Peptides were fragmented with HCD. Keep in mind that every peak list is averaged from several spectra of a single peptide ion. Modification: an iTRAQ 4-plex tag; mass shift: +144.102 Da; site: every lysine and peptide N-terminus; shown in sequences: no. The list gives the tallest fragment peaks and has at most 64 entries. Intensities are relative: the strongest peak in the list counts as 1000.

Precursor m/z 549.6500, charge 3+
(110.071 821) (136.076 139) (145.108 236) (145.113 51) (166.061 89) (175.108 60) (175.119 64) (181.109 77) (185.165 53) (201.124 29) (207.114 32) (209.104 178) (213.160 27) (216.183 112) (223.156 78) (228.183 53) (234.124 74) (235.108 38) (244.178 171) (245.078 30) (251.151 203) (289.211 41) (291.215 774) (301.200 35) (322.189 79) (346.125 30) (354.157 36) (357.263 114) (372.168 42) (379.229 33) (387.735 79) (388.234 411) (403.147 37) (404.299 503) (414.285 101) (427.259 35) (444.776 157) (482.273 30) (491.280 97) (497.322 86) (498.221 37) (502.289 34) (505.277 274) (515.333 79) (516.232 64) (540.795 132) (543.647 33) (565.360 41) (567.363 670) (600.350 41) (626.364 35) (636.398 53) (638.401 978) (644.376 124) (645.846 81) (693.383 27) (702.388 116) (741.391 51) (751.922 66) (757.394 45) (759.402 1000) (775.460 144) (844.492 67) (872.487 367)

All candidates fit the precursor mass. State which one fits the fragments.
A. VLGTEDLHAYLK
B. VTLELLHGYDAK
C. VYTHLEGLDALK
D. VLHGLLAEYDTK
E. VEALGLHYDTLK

A, peptide VLGTEDLHAYLK.

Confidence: 99%
Assigned peaks:
759.402 b6
638.401 y4
110.071 immonium H
291.215 y1
567.363 y3
404.299 y2
388.234 y5^2
872.487 b7
505.277 b8^2
145.108 tag ion
251.151 LH internal
209.104 HA internal
244.178 b1
444.776 y6^2
775.460 y5
136.076 immonium Y
540.795 b9^2
644.376 b5
702.388 y11^2
357.263 b2
216.183 a1
414.285 b3
497.322 b4-H2O
645.846 y10^2
515.333 b4
322.189 LHA internal
223.156 LH-CO internal
181.109 HA-CO internal
844.492 a7
741.391 b6-H2O
372.168 HAY internal
235.108 AY internal
403.147 GTED internal
626.364 b5-H2O
502.289 y7^2
543.647 prec-H2O^3
207.114 AY-CO internal
346.125 TED internal
245.078 ED internal
693.383 y11-H2O^2